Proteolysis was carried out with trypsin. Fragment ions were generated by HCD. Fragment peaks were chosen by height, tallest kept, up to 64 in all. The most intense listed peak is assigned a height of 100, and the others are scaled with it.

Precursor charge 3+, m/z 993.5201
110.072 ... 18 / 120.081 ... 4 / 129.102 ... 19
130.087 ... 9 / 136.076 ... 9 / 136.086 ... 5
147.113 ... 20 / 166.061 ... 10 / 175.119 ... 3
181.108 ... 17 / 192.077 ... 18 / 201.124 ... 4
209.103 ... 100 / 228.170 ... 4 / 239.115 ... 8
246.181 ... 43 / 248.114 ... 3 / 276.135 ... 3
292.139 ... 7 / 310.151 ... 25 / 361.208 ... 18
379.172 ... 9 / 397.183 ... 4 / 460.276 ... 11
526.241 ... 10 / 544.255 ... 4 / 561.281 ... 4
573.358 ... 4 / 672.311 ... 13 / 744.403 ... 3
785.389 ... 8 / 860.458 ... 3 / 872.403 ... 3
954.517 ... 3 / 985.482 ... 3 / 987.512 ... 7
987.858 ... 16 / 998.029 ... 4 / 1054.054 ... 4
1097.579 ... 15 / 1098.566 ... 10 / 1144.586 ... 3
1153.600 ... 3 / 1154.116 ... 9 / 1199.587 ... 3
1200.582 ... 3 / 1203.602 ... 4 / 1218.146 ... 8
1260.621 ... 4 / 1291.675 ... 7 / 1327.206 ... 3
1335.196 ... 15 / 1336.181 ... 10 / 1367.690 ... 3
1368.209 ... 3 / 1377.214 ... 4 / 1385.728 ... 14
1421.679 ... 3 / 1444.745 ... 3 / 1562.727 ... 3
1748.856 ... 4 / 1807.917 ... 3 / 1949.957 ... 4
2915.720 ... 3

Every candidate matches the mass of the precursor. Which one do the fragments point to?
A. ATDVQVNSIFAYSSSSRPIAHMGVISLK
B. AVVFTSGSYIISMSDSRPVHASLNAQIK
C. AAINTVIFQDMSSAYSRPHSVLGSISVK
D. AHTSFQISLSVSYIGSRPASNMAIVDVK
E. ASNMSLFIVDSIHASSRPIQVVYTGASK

The answer is D. Series b and y, matched ions: 1 for A, 3 for B, 2 for C, 24 for D and 1 for E.

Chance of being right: 99%
Peak identities: 110.072 immonium H; 120.081 immonium F; 129.102 y_1-H2O+; 130.087 y_1-NH3+; 136.076 immonium Y; 147.113 y_1+; 181.108 y_3++; 201.124 internal IS; 209.103 b_2+; 228.170 y_2-H2O+; 239.115 internal HT; 246.181 y_2+; 276.135 internal FQ; 292.139 b_3-H2O+; 310.151 b_3+; 361.208 y_3+; 379.172 b_4-H2O+; 397.183 b_4+; 460.276 y_4+; 526.241 b_5-H2O+; 544.255 b_5+; 573.358 y_5+; 672.311 b_6+; 785.389 b_7+; 987.512 parent-H2O+++; 987.858 parent-NH3+++; 1054.054 y_20++; 1097.579 y_21++; 1144.586 y_11+; 1153.600 b_11-H2O+; 1154.116 y_22++; 1203.602 b_23++; 1218.146 y_23++; 1291.675 y_24++; 1335.196 y_25++; 1377.214 y_26-NH3++; 1385.728 y_26++; 1421.679 b_13+; 1444.745 y_14+; 1807.917 y_17+